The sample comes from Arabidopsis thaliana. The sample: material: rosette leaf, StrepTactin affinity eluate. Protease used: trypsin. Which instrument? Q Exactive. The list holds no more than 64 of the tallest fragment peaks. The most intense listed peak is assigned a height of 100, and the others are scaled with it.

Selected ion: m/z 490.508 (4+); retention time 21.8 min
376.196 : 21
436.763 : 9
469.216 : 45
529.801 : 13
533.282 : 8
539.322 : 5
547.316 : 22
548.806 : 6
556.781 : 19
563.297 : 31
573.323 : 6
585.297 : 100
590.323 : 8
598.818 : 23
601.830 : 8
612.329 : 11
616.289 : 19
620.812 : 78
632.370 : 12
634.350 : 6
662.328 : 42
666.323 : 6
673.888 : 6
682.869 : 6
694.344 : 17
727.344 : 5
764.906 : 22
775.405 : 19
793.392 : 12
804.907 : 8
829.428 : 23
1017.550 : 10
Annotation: y5 662.328 | y6 775.405 | y8 1017.550 | y10++ 634.350 | y12++ 764.906 | y13++ 829.428
Peptide: VTTEFNHINKLDLVC(cam)R [very likely]
Mods: carbamidomethylation on C15
Elemental formula: C85H139N25O26S
Backbone bonds with an ion: 6 of 15
Precursor neutral mass: 1958.003 Da
Residues the ladder does not order: V1-T3, F5-N6, H7-I8, N9-K10, D12-R16